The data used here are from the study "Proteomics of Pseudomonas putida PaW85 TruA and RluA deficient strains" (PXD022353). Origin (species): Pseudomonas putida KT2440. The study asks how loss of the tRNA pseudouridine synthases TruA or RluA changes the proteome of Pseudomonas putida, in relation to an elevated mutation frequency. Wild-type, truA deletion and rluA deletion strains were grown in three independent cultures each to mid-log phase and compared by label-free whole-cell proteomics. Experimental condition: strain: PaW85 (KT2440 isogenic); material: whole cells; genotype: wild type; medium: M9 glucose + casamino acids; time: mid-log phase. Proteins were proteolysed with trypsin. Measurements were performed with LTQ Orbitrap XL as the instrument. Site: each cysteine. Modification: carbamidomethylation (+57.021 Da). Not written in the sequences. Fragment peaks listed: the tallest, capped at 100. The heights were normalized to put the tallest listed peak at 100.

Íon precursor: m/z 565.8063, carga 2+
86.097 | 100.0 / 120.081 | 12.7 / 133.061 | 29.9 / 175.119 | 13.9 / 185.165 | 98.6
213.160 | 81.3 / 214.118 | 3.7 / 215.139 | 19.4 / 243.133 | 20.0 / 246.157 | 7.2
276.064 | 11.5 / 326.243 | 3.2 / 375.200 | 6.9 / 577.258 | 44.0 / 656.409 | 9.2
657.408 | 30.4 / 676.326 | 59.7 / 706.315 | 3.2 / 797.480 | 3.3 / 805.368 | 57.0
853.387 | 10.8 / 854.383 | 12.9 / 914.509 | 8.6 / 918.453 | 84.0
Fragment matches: y1+ +R at 175.119, y2+ +A at 246.157, y3+ +E at 375.200, y5+ +SD at 577.258, y6+ +V at 676.326, y7+ +E at 805.368, y8+ +L at 918.453, b2+ +VL at 213.160, b3+ +L at 326.243, a2+ at 185.165, int. LE-CO at 215.139, int. LE at 243.133, Imm-L/I at 86.097
Rank 1: VLLEVSDEAR
Probability correct: 99%
Modified residues: none
Bonds covered: 7 of 9
Measured neutral mass: 1129.598 Da
Residues the ladder does not order: V1-L2, S6-D7